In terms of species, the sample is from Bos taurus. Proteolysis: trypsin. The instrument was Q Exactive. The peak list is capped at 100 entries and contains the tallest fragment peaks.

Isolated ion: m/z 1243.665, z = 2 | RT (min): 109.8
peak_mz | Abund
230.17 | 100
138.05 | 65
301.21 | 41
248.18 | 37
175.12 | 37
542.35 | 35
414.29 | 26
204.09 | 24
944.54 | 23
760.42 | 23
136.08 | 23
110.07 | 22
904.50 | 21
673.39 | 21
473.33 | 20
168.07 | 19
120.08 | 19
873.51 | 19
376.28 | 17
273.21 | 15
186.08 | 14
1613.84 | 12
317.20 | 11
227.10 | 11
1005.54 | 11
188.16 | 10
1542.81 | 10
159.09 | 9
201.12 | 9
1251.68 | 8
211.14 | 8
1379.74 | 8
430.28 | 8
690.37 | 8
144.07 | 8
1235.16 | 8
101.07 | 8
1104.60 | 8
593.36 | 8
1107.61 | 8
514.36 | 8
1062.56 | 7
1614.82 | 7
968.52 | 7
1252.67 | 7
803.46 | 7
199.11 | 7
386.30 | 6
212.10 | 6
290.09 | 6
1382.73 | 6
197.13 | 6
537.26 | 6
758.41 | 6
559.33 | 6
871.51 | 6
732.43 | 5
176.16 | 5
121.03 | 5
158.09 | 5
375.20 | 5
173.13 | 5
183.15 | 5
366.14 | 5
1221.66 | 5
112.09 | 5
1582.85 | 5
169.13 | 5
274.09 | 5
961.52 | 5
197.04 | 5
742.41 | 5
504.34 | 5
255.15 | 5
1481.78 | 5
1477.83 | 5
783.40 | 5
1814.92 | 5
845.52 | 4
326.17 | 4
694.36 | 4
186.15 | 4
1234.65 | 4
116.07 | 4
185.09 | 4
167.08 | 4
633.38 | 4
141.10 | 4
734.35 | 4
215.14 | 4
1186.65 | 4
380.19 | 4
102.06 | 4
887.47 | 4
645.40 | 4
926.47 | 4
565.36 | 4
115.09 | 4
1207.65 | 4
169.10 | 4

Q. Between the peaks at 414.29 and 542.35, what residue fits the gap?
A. Difference 128.06, in line with glutamine (Q) (residue mass 128.06).

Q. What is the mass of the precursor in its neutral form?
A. 2485.315 Da, obtained as 2 × (m/z − 1.00728).

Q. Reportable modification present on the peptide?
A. Yes, this peptide has a TMT 6/10/11-plex tag on the N-terminus.

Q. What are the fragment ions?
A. y(1) +R = 175.12; y(6) = 694.36; y(8) +PL = 904.50; y(9) +T = 1005.54; y(10) +V = 1104.60; y(11) +F = 1251.68; y(12) +Q = 1379.74; y(12)++ = 690.37; y(13) +Y = 1542.81; y(14) +A = 1613.84; b(1) +(+229.16)-A = 301.21; b(2) +L = 414.29; b(3) +Q = 542.35; b(4) +M = 673.39; b(5) +S = 760.42; b(6) +L = 873.51; b(7) +A = 944.54; b(8) +Y = 1107.61; b(10) +QF = 1382.73; b(12) +VT = 1582.85; y(1)-NH3 = 158.09; y(8)-NH3 = 887.47; b(5)-H2O = 742.41; a(1) = 273.21; a(2) = 386.30; a(3) = 514.36; a(6) = 845.52; precursor-NH3++ = 1235.16; int. QFV = 375.20; Q immonium = 101.07; R-NH3 immonium = 112.09; F immonium = 120.08; Y immonium = 136.08; cleaved tag = 230.17

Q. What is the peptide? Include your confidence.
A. (+229.16)-ALQMSLAYQFVTPLTSMTVR 0.99

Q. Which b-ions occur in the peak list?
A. b1, b2, b3, b4, b5, b6, b7, b8, b10 and b12.

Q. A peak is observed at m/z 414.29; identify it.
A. The ion b(2) accounts for m/z 414.29: the first 2 residues (AL), charge 1+.

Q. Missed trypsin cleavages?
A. Count: 0.